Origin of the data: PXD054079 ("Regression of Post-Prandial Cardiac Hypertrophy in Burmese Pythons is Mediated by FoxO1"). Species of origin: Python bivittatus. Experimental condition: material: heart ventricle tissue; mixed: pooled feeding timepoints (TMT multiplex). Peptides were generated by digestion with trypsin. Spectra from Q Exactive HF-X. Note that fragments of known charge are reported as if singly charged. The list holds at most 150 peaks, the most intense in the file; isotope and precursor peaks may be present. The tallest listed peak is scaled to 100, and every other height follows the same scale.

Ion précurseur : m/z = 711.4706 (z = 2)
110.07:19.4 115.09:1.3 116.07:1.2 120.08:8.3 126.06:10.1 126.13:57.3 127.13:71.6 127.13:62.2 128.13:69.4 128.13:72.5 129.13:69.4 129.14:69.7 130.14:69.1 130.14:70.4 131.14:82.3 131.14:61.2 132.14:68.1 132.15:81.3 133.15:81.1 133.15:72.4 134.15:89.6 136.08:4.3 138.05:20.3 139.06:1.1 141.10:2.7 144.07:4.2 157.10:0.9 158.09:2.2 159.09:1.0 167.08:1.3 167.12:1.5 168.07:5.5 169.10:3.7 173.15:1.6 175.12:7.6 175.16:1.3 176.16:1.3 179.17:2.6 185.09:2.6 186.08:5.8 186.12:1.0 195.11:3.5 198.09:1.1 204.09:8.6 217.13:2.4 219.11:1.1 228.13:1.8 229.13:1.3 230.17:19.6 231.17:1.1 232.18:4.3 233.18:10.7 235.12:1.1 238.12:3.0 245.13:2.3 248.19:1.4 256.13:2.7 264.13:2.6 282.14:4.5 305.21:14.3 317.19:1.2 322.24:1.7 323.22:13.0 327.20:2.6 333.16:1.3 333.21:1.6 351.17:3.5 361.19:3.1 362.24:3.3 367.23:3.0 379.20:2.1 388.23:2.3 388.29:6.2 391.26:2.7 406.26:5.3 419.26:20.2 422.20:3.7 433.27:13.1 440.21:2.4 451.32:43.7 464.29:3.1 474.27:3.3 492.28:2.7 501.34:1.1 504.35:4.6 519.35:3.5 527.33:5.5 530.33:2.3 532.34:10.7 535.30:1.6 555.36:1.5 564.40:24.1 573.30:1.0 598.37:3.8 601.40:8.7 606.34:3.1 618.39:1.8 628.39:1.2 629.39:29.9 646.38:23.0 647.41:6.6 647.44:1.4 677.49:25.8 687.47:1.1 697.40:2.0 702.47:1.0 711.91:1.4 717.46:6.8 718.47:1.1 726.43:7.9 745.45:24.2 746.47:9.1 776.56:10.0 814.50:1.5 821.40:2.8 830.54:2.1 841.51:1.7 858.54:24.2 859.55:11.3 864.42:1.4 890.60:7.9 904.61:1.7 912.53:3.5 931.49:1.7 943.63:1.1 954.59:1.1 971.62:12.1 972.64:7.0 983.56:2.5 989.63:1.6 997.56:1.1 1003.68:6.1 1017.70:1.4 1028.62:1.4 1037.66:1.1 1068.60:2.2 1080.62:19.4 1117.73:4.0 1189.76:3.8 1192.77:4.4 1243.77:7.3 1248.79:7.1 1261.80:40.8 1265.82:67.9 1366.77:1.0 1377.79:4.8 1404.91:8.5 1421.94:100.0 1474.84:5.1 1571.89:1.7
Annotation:
- tag reporter, 126.13
- tag reporter, 127.13
- tag reporter, 127.13
- tag reporter, 128.13
- tag reporter, 128.13
- tag reporter, 129.13
- tag reporter, 129.14
- tag reporter, 130.14
- tag reporter, 130.14
- tag reporter, 131.14
- tag reporter, 131.14
- tag reporter, 132.14
- tag reporter, 132.15
- tag reporter, 133.15
- tag reporter, 133.15
- tag reporter, 134.15
- tag ion, 305.21
- int. LNV, 327.20
- a1, 391.26
- b1, 419.26
- y1, 451.32
- a2, 504.35
- b2, 532.34
- y2, 564.40
- a3, 618.39
- b3, 646.38
- y3, 677.49
- precursor-H2O++, 702.47
- a4, 717.46
- b4, 745.45
- y4, 776.56
- a5, 830.54
- b5-NH3, 841.51
- b5, 858.54
- b5 iso1, 859.55
- y5, 890.60
- a6, 943.63
- b6-NH3, 954.59
- b6, 971.62
- b6 iso1, 972.64
- y6, 1003.68
- precursor, 1421.94
Proposed sequence: (+304.21)-NLNVLLK(+304.21) - medium, 80%; alternatively (+304.21)-NINVLIK(+304.21) - very low, 15%
These differ only by I and L, which have the same mass.
Observed mass: 1420.927 Da